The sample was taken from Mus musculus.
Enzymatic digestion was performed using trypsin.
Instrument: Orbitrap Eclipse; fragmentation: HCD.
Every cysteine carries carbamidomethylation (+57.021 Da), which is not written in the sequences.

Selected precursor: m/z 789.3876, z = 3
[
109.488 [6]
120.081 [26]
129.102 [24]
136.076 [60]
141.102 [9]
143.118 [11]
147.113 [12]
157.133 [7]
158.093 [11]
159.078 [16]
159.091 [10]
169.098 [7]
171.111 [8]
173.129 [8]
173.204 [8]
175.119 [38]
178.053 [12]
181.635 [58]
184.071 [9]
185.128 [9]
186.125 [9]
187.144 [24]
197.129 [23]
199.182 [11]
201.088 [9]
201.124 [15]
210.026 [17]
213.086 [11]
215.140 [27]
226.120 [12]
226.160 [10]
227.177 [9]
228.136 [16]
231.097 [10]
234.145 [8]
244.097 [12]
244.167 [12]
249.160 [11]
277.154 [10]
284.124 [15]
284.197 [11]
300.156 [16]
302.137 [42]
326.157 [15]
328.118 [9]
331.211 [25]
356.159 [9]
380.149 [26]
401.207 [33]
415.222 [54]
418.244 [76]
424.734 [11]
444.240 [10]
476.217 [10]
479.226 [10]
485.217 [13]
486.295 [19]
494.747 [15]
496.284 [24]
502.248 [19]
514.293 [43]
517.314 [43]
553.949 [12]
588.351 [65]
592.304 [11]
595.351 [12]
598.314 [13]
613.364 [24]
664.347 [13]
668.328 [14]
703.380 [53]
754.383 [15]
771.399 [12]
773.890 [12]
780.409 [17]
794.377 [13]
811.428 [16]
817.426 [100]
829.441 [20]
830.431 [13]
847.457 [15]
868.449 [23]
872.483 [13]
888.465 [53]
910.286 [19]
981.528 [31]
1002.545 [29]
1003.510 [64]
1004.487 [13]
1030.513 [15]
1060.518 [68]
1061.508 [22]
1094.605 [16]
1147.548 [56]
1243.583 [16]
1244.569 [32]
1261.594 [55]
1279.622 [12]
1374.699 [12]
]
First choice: LTEAVVTDYLNSGN[Deamidated]ANDAVSGVR
Estimated confidence: high
Modifications: deamidation on N14; Error: +0.5 ppm; Precursor neutral mass: 2365.141 Da; Residues whose order the peaks leave open: L1-T2, E3-A4, T7-D8, Y9-L10, G21-V22
Peak identities: 175.12 is y1; 331.21 is y3; 418.24 is y4; 517.31 is y5; 588.35 is y6; 703.38 is y7; 817.43 is y8; 888.47 is y9; 502.25 is y10^2+; 1060.52 is y11; 1147.55 is y12; 1261.59 is y13; 215.14 is b2; 415.22 is b4; 514.29 is b5; 613.36 is b6; 829.44 is b8; 158.09 is y1-NH3; 1243.58 is y13-H2O; 1244.57 is y13-NH3; 197.13 is b2-H2O; 496.28 is b5-H2O; 595.35 is b6-H2O; 811.43 is b8-H2O; 187.14 is a2; 486.30 is a5; 173.13 is int. VT-CO; 201.09 is int. EA; 201.12 is int. VT; 228.14 is int. LN; 244.10 is int. GN[Deamidated]A; 249.16 is int. YL-CO; 277.15 is int. YL; 284.12 is int. TEA-H2O; 300.16 is int. EAV; 302.14 is int. TEA; 380.15 is int. TDY; 401.21 is int. TEAV; 136.08 is Imm-Y